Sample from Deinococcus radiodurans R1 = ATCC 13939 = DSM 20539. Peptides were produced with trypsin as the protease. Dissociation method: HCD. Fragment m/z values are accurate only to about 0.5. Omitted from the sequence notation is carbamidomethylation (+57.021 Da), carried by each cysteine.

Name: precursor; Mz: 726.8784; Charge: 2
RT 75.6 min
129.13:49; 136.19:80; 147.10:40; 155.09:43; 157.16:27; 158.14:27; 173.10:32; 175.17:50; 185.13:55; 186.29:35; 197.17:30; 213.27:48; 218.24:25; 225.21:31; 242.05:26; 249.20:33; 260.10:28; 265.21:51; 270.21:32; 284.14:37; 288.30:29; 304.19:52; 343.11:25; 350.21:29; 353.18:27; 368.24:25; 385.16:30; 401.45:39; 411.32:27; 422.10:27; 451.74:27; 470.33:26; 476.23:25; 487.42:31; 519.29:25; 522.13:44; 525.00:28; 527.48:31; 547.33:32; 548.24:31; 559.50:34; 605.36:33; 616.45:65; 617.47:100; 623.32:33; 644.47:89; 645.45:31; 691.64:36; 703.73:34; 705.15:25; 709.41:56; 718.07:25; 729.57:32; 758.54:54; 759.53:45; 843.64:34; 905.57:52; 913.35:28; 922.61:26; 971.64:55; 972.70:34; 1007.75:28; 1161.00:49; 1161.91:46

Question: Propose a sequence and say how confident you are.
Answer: YEGPYNLGVIATR, confident

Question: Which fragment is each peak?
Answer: 175.17 y1 | 559.50 y5 | 616.45 y6 | 729.57 y7 | 843.64 y8 | 350.21 b3 | 157.16 y1-H2O | 265.21 a2 | 718.07 parent-H2O++

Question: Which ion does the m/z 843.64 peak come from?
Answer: m/z 843.64 is labelled y8, which refers to the last 8 residues (NLGVIATR), charge 1+.